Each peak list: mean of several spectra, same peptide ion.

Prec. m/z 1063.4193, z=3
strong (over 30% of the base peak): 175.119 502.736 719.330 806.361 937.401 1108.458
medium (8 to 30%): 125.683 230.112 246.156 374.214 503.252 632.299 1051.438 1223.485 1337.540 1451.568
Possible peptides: {"N[Deamidated]ASNDGSEGMLGAGTGMDANGGN[Deamidated]GNMSSEEQAR": "55%", "NASN[Deamidated]DGSEGMLGAGTGMDANGGN[Deamidated]GNMSSEEQAR": "20%", "NASNDGSEGMLGAGTGMDAN[Deamidated]GGN[Deamidated]GNMSSEEQAR": "15%"}
The doubt is over which residue is modified.
Fragment ions (first sequence): 806.361 = y7; 719.330 = y6; 1108.458 = y10; 175.119 = y1; 937.401 = y8; 374.214 = y3; 503.252 = y4; 230.112 = int(AGT); 246.156 = y2; 1337.540 = y13; 1223.485 = y11; 1451.568 = y14; 632.299 = y5; 1051.438 = y9

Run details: Organism(s): Escherichia coli. Fragmentation by HCD.